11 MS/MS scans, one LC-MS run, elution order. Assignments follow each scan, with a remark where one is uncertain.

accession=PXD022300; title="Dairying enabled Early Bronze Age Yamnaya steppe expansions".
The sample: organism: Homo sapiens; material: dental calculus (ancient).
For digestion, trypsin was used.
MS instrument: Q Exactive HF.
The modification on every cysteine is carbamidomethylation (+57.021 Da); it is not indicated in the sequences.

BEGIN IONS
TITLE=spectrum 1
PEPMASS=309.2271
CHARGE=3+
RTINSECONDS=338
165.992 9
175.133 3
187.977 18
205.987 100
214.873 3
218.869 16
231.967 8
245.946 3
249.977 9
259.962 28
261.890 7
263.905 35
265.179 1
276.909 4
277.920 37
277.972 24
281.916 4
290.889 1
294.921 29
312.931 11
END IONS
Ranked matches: no peptide assigned

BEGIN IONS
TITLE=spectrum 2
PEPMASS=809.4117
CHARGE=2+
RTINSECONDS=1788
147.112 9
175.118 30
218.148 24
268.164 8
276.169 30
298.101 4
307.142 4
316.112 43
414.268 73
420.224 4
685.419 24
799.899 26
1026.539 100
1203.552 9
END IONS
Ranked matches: unidentified

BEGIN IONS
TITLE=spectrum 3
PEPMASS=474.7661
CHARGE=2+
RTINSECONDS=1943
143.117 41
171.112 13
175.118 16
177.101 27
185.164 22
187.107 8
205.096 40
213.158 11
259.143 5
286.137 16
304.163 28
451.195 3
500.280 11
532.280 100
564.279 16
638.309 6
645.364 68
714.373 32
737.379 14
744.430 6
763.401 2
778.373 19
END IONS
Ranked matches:
* GFVIGATAGR (0.80)
Ions assigned: y(1) at 175.118, y(6) at 532.280, y(7) at 645.364, y(8) at 744.430, b(2) at 205.096, b(3) at 304.163, a(2) at 177.101, internal IG-CO at 143.117, internal IG at 171.112, internal VI-CO at 185.164, internal VI at 213.158

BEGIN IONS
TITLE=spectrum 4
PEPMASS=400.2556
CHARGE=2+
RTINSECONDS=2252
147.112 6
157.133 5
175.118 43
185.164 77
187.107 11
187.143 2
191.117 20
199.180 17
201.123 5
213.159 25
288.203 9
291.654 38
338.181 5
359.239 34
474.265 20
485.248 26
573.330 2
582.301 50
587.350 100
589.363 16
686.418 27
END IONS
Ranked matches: no peptide assigned

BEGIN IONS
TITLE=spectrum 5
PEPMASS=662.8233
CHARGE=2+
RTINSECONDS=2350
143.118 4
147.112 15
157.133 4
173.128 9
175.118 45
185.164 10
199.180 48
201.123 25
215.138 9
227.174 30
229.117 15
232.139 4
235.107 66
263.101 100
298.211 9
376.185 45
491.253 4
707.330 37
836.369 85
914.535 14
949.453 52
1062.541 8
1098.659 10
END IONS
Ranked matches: unknown

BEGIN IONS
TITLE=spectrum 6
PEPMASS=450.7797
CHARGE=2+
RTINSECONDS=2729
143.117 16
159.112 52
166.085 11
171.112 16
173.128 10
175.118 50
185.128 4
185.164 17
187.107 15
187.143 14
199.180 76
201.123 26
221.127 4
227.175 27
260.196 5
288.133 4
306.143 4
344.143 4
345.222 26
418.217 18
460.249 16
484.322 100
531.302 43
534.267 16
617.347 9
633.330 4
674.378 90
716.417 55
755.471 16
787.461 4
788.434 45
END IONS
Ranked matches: no peptide assigned

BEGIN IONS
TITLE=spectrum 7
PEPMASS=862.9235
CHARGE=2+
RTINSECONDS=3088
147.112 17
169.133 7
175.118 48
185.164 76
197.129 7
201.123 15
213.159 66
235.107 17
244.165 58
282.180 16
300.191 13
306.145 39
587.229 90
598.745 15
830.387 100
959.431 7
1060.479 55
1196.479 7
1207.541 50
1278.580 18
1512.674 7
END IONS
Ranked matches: not identified

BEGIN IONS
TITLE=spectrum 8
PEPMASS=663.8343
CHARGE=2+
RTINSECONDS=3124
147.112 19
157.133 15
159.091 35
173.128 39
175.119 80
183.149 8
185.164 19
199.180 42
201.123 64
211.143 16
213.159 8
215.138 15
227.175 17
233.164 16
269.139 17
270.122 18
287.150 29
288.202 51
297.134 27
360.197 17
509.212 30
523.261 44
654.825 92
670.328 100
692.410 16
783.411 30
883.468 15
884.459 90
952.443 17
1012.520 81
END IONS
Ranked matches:
* QWQTLFYGQR (0.99)
Mods: none
Chemical formula: C62H87N17O16
Calculated mass: 1325.6517 Da
Ions assigned: y(1) at 175.119, y(3) at 360.197, y(4) at 523.261, y(5) at 670.328, y(6) at 783.411, y(7) at 884.459, y(8) at 1012.520, b(2)-H2O at 297.134, a(2) at 287.150, p-H2O^2+ at 654.825, internal TL at 215.138, imm. W at 159.091

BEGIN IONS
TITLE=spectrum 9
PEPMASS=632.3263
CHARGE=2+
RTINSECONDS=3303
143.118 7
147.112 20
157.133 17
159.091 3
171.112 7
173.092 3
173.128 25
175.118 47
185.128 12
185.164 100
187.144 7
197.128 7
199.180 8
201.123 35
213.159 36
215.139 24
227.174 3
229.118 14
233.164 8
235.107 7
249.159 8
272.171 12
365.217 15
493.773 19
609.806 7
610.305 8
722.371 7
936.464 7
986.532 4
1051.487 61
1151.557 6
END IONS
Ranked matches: no confident match

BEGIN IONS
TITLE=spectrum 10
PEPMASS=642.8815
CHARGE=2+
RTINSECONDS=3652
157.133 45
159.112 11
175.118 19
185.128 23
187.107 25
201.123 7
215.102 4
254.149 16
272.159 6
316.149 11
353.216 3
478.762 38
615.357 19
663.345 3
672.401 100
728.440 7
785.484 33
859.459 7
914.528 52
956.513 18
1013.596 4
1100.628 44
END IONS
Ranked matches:
* AISVELPTSLVR (0.99)
Mods: none
Chemical formula: C57H101N15O18
Calculated mass: 1283.7449 Da
Ions assigned: y(1) at 175.118, y(6) at 672.401, y(7) at 785.484, y(8) at 914.528, y(9) at 1013.596, y(10) at 1100.628, b(2) at 185.128, b(3) at 272.159, b(3)-H2O at 254.149, b(4)-H2O at 353.216, a(2) at 157.133, internal SV-CO at 159.112, internal SV at 187.107, internal IS at 201.123, internal SVE at 316.149

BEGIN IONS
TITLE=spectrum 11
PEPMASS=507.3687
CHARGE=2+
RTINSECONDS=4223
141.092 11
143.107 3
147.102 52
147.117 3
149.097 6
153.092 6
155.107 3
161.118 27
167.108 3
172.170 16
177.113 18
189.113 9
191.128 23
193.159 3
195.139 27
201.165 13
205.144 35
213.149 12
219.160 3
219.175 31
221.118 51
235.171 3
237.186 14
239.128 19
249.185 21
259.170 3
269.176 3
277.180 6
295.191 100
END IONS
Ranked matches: unknown